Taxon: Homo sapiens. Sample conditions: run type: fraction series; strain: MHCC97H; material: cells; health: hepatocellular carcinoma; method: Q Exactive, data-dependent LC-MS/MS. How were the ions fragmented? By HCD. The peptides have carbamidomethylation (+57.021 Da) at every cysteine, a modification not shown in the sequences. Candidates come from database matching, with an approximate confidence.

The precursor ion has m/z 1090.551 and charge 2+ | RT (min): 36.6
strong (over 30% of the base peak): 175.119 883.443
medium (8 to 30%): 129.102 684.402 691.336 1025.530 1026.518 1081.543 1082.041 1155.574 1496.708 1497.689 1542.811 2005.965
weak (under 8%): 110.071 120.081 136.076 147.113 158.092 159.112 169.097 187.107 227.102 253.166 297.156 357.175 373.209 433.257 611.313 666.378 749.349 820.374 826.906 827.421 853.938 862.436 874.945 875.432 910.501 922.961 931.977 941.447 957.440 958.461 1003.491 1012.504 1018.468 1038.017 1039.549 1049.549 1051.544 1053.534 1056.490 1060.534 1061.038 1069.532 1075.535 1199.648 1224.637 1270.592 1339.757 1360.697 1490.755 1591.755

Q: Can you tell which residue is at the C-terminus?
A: Arginine, written R.

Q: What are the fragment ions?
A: 110.071 (immonium H); 158.092 (y1-NH3); 159.112 (a2); 169.097 (b2-H2O); 175.119 (y1); 187.107 (b2); 227.102 (int. PE); 684.402 (b6); 691.336 (y7); 820.374 (y8); 826.906 (y15^2); 874.945 (y16-NH3^2); 883.443 (y16^2); 910.501 (b8); 957.440 (y9); 1003.491 (b19^2); 1025.530 (b9); 1038.017 (y19-H2O^2); 1056.490 (y10); 1081.543 (parent-H2O^2); 1082.041 (parent-NH3^2); 1155.574 (y11); 1270.592 (y12); 1360.697 (b12); 1496.708 (y14); 2005.965 (b19)

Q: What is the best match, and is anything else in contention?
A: SVIDLRPEDVVHESGSLGDR
Match probability: 0.99
Also possible: none

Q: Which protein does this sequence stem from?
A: Synaptotagmin-like protein 4 (SYTL4, Q96C24), residues 274 to 293.

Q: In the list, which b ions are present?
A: b2, b6, b8, b9, b12 and b19.